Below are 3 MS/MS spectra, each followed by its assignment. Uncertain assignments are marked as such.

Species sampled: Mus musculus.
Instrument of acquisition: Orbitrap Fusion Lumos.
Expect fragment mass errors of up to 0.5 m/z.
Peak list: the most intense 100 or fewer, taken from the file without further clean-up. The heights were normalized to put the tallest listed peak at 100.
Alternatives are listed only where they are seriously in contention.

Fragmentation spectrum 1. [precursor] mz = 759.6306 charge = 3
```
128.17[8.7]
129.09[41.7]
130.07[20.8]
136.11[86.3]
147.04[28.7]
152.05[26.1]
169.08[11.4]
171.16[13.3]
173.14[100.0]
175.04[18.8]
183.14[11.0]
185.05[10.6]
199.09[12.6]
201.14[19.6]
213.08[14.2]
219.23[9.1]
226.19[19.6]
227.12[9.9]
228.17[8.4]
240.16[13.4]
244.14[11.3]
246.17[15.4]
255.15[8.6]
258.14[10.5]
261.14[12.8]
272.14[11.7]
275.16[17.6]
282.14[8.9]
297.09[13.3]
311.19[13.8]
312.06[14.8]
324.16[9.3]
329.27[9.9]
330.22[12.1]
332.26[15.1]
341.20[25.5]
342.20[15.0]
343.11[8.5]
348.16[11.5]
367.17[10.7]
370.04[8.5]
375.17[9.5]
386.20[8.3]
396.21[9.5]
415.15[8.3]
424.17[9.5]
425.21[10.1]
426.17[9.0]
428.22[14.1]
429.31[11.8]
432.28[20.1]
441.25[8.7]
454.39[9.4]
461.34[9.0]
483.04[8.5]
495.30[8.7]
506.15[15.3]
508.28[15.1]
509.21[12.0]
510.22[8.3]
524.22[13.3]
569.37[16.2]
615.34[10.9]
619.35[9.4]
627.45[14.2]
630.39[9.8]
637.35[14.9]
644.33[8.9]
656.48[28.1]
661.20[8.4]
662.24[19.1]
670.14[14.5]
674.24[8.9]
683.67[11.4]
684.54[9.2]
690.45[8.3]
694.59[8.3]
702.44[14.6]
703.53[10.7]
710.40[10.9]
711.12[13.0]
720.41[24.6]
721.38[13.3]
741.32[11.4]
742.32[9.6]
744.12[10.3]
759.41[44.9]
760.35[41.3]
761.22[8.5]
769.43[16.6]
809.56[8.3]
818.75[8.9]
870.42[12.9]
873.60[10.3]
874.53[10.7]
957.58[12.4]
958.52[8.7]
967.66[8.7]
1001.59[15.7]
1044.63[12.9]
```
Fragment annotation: y1 = 147.04; y2 = 246.17; y3 = 375.17; y4 = 432.28; y5 = 569.37; y7 = 769.43; y8 = 870.42; y9 = 957.58; y10 = 1044.63; b2 = 201.14; b3 = 329.27; b4 = 386.20; b7 = 741.32; y1-H2O = 129.09; b2-H2O = 183.14; b3-H2O = 311.19; b17-H3PO4²⁺ = 874.53; a2 = 173.14; y9 M+1 = 958.52
Interpretation: SIQGSS(+79.97)TS(+79.97)S(+79.97)SASSTLSHGEVK (low) / SIQGSS(+79.97)TSS(+79.97)S(+79.97)ASSTLSHGEVK (very low) / SIQGSS(+79.97)T(+79.97)SS(+79.97)SASSTLSHGEVK (very low) / SIQGS(+79.97)STS(+79.97)S(+79.97)SASSTLSHGEVK (very low)
Positional isomers that this scan does not fully resolve.

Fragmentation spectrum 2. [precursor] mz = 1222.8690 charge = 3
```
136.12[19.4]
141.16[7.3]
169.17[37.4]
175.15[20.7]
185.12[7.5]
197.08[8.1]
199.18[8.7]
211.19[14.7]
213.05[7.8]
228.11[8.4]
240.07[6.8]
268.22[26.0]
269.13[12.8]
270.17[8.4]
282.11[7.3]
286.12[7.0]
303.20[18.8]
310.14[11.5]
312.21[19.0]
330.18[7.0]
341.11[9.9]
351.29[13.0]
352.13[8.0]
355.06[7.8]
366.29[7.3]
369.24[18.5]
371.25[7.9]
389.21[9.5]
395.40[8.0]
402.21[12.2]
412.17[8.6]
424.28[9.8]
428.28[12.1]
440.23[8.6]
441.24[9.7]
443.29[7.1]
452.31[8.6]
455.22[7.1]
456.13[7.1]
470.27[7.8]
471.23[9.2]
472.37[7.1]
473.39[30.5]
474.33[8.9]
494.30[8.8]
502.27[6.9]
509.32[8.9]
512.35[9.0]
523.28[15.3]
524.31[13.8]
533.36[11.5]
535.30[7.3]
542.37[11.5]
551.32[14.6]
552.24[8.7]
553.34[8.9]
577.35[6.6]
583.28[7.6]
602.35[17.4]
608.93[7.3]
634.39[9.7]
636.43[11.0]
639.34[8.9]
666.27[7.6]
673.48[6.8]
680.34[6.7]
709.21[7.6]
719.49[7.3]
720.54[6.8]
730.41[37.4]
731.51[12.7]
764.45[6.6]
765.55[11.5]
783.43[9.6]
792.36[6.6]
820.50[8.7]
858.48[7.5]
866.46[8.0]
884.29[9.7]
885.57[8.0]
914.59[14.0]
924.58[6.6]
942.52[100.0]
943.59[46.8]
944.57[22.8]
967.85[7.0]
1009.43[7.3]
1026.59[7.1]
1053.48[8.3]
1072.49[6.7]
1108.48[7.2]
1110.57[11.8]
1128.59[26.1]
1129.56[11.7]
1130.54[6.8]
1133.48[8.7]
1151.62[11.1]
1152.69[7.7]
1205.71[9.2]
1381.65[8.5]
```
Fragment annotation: no assignments
Interpretation: no reliable match

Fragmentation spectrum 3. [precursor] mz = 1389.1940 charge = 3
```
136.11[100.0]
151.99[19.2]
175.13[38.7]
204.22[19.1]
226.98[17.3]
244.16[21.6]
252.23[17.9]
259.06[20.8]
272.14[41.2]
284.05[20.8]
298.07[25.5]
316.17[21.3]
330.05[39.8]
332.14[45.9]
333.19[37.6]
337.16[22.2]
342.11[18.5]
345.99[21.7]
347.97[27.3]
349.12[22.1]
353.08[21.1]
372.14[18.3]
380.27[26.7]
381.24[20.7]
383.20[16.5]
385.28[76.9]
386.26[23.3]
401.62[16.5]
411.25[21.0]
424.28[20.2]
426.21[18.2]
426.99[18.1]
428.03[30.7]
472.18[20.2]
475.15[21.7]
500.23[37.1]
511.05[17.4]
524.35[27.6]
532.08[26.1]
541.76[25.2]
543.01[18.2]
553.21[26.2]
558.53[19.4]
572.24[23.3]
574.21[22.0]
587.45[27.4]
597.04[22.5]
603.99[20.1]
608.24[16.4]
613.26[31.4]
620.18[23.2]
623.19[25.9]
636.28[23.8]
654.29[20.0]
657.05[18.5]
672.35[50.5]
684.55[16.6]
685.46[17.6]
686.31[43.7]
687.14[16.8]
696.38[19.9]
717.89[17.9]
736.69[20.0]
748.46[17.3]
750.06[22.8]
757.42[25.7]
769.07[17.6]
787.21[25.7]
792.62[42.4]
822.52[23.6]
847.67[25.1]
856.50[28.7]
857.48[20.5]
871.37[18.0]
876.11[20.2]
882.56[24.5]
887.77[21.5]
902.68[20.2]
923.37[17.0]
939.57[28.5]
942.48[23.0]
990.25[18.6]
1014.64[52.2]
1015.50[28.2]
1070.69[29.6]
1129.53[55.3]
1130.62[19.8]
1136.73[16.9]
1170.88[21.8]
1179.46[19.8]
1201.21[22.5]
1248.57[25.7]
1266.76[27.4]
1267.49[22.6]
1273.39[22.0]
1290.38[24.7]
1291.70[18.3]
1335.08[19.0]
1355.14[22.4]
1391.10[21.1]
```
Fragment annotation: no assignments
Interpretation: unknown